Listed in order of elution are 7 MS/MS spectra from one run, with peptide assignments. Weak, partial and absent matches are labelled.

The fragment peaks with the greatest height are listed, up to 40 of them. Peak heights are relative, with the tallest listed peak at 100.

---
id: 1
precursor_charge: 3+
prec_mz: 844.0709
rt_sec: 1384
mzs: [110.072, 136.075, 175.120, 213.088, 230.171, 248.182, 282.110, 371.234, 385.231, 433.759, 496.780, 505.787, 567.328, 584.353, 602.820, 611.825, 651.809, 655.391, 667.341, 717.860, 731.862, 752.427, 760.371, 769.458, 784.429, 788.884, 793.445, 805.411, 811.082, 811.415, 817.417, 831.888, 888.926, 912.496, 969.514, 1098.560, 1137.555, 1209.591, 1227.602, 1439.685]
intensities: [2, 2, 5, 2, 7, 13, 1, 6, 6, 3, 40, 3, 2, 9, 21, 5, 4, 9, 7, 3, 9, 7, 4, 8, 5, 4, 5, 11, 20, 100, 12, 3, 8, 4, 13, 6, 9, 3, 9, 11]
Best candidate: [+229.1629]-QRSPAPGS[+79.9663]PDEEGGAEAPAAGIR with an M+1 precursor
Confidence in the match: secure
Peaks accounted for: [(175.12, "y1"), (584.35, "y6"), (655.39, "y7"), (784.43, "y8"), (912.50, "y10"), (969.51, "y11"), (1098.56, "y12"), (1227.60, "y13"), (1439.69, "y15"), (769.46, "b5"), (385.23, "b5^2"), (433.76, "b6^2"), (651.81, "b10^2"), (567.33, "y6-NH3"), (1209.59, "y13-H2O"), (831.89, "y18-H3PO4^2"), (752.43, "b5-NH3"), (496.78, "b8-H3PO4^2"), (602.82, "b10-H3PO4^2"), (667.34, "b11-H3PO4^2"), (731.86, "b12-H3PO4^2"), (760.37, "b13-H3PO4^2"), (788.88, "b14-H3PO4^2"), (888.93, "b16-H3PO4^2"), (811.08, "precursor-H3PO4^3"), (213.09, "PD internal"), (230.17, "tag ion"), (811.42, "precursor-H3PO4^3 isotope")]

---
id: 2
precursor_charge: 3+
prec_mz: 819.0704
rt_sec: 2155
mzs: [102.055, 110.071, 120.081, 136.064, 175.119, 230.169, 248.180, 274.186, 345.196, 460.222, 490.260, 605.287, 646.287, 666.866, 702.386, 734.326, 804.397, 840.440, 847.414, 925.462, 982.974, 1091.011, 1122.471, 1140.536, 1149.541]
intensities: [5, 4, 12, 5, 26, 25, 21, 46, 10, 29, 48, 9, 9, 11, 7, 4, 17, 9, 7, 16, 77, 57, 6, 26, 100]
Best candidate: [+229.1629]-DDGEEEFAGAK[+229.1629]LEDSEVR with an M+1 precursor
Confidence in the match: secure
Peaks accounted for: [(175.12, "y1"), (274.19, "y2"), (490.26, "y4"), (605.29, "y5"), (734.33, "y6"), (847.41, "y7"), (666.87, "y10^2"), (702.39, "y11^2"), (840.44, "y13^2"), (345.20, "b1"), (460.22, "b2"), (646.29, "b4"), (1122.47, "b8"), (804.40, "b11^2"), (925.46, "b13^2"), (982.97, "b14^2"), (1091.01, "b16^2"), (1140.54, "b17^2"), (102.06, "imm(E)"), (120.08, "imm(F)"), (230.17, "tag ion")]

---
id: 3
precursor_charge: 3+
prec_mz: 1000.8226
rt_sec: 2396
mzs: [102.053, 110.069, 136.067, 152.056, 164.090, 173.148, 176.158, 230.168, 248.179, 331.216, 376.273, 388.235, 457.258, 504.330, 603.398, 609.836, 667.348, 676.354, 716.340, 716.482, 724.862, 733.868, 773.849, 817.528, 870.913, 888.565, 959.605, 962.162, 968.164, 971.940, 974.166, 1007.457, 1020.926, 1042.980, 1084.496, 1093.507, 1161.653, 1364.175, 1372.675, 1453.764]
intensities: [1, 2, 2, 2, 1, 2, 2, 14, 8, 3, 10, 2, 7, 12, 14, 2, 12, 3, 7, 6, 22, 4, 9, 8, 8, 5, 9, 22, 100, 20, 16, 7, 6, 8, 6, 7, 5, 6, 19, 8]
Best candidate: [+229.1629]-TGS[+79.9663]TSSK[+229.1629]EDDYESDAATIVQK[+229.1629] with an M+1 precursor
Confidence in the match: favoured
Other contenders: [+229.1629]-TGSTS[+79.9663]SK[+229.1629]EDDYESDAATIVQK[+229.1629] with an M+1 precursor (outside chance); [+229.1629]-TGSTSS[+79.9663]K[+229.1629]EDDYESDAATIVQK[+229.1629] with an M+1 precursor (outside chance)
Peaks accounted for (top candidate): [(376.27, "y1"), (504.33, "y2"), (603.40, "y3"), (716.48, "y4"), (817.53, "y5"), (888.57, "y6"), (959.61, "y7"), (1161.65, "y9"), (1453.76, "y11"), (331.22, "b1"), (388.24, "b2"), (716.34, "b9^2"), (773.85, "b10^2"), (1020.93, "b14^2"), (457.26, "b3-H3PO4"), (609.84, "b8-H3PO4^2"), (667.35, "b9-H3PO4^2"), (724.86, "b10-H3PO4^2"), (870.91, "b12-H3PO4^2"), (971.94, "b14-H3PO4^2"), (1007.46, "b15-H3PO4^2"), (1042.98, "b16-H3PO4^2"), (1093.51, "b17-H3PO4^2"), (102.05, "imm(E)"), (230.17, "tag ion")]

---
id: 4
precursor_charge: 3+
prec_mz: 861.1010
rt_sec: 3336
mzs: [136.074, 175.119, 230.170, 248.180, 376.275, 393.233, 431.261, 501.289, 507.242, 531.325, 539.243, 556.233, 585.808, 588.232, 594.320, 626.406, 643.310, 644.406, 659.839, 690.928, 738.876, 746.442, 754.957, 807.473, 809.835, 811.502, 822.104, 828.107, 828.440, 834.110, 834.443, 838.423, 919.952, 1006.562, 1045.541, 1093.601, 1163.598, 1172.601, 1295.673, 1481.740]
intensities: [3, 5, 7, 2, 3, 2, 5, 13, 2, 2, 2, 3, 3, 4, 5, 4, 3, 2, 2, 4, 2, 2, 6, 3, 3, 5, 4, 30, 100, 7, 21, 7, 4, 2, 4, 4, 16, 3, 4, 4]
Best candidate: [+229.1629]-YAGALRAS[+79.9663]GEMASAQYITAALR with an M+1 precursor
Confidence in the match: secure
Peaks accounted for: [(175.12, "y1"), (531.33, "y5"), (644.41, "y6"), (807.47, "y7"), (1006.56, "y9"), (1093.60, "y10"), (1295.67, "y12"), (1481.74, "y14"), (393.23, "b1"), (431.26, "b6^2"), (643.31, "b10^2"), (1045.54, "y21-H3PO4^2"), (501.29, "b8-H3PO4^2"), (594.32, "b10-H3PO4^2"), (659.84, "b11-H3PO4^2"), (738.88, "b13-H3PO4^2"), (838.42, "b15-H3PO4^2"), (919.95, "b16-H3PO4^2"), (828.11, "precursor-H3PO4^3"), (136.07, "imm(Y)"), (230.17, "tag ion"), (828.44, "precursor-H3PO4^3 isotope")]

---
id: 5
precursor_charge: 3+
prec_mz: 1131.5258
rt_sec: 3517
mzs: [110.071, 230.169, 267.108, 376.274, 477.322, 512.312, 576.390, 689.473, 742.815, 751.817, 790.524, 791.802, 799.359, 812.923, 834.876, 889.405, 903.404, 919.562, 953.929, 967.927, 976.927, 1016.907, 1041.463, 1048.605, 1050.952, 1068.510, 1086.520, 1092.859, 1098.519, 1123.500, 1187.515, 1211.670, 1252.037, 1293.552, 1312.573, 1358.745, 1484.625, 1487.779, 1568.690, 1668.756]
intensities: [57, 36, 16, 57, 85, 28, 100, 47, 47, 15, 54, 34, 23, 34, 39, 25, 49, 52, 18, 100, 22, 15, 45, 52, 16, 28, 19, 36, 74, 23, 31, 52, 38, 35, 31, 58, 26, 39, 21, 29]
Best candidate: [+229.1629]-RGS[+79.9663]MFYDEDGDLAHEFYEETIVTK[+229.1629] with an M+2 precursor
Confidence in the match: secure
Peaks accounted for: [(376.27, "y1"), (477.32, "y2"), (576.39, "y3"), (689.47, "y4"), (790.52, "y5"), (919.56, "y6"), (1048.61, "y7"), (1211.67, "y8"), (1358.75, "y9"), (1487.78, "y10"), (812.92, "y11^2"), (791.80, "b11^2"), (1016.91, "b15^2"), (512.31, "b3-H3PO4"), (1068.51, "b7-H3PO4"), (1312.57, "b9-H3PO4"), (1484.63, "b11-H3PO4"), (742.82, "b11-H3PO4^2"), (799.36, "b12-H3PO4^2"), (1668.76, "b13-H3PO4"), (834.88, "b13-H3PO4^2"), (903.40, "b14-H3PO4^2"), (967.93, "b15-H3PO4^2"), (1041.46, "b16-H3PO4^2"), (1187.52, "b18-H3PO4^2"), (1252.04, "b19-H3PO4^2"), (267.11, "HE internal"), (110.07, "imm(H)"), (230.17, "tag ion")]

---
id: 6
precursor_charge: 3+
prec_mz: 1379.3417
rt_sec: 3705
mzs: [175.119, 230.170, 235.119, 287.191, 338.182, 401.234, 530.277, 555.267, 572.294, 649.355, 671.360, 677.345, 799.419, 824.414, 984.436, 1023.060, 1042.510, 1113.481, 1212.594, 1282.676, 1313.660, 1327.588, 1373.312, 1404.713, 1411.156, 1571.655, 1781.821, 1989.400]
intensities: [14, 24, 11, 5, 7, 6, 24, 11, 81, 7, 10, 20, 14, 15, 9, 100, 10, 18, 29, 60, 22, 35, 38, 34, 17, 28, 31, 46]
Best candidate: [+229.1629]-GNEFFC[+57.0215]EVDEDYIQDK[+229.1629]FNLTGLNEQVPHYR with an M+1 precursor
Confidence in the match: secure
Peaks accounted for: [(175.12, "y1"), (338.18, "y2"), (572.29, "y4"), (671.36, "y5"), (799.42, "y6"), (1042.51, "y8"), (1313.66, "y11"), (1023.06, "y15^2"), (1282.68, "y19^2"), (1404.71, "y21^2"), (287.19, "b1"), (401.23, "b2"), (530.28, "b3"), (677.35, "b4"), (824.41, "b5"), (984.44, "b6"), (1113.48, "b7"), (1327.59, "b9"), (1571.66, "b11"), (555.27, "y4-NH3"), (649.36, "a4"), (1373.31, "precursor-NH3^3"), (235.12, "PH internal"), (230.17, "tag ion")]

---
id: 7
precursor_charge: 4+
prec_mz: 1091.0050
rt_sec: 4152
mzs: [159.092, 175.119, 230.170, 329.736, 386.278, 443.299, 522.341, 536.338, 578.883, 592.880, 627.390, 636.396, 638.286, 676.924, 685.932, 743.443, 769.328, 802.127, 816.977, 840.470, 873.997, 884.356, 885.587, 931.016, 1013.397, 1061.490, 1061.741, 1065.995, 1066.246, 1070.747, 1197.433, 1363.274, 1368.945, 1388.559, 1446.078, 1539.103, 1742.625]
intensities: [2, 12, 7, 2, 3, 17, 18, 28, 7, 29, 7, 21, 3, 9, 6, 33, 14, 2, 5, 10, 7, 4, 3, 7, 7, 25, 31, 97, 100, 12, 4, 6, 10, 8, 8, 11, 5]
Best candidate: [+229.1629]-AK[+229.1629]LNWLSVDFNNWK[+229.1629]DWEDDS[+79.9663]DEDMSNFDR with an M+2 precursor
Confidence in the match: secure
Peaks accounted for: [(175.12, "y1"), (638.29, "y5"), (769.33, "y6"), (884.36, "y7"), (1013.40, "y8"), (329.74, "b2^2"), (386.28, "b3^2"), (885.59, "b4"), (443.30, "b4^2"), (536.34, "b5^2"), (592.88, "b6^2"), (636.40, "b7^2"), (685.93, "b8^2"), (743.44, "b9^2"), (816.98, "b10^2"), (874.00, "b11^2"), (931.02, "b12^2"), (802.13, "b14^3"), (840.47, "b15^3"), (1742.63, "y14-H3PO4"), (1388.56, "y20-H3PO4^2"), (1446.08, "y21-H3PO4^2"), (627.39, "b7-H2O^2"), (676.92, "b8-H2O^2"), (159.09, "imm(W)"), (230.17, "tag ion")]

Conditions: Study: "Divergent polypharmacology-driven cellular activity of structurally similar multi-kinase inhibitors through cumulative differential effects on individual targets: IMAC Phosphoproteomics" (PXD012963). Organism of origin: Homo sapiens. The study compares two structurally related multi-kinase inhibitors, foretinib and cabozantinib, in lung cancer cells to explain their different anticancer activity. This dataset holds IMAC phosphoproteomics of H1155 cells treated with either drug or DMSO in duplicate, with all six samples combined in one TMT 6-plex pool and split into fractions. Conditions of this sample: strain: NCI-H1155; material: cells; health: lung cancer cell line; dose: 1 µM; time: 3 h; extract: IMAC phosphopeptide enrichment; tmt channels: DMSO vehicle, foretinib, cabozantinib (duplicates each). The proteins underwent trypsin digestion. For these measurements the instrument was Q Exactive.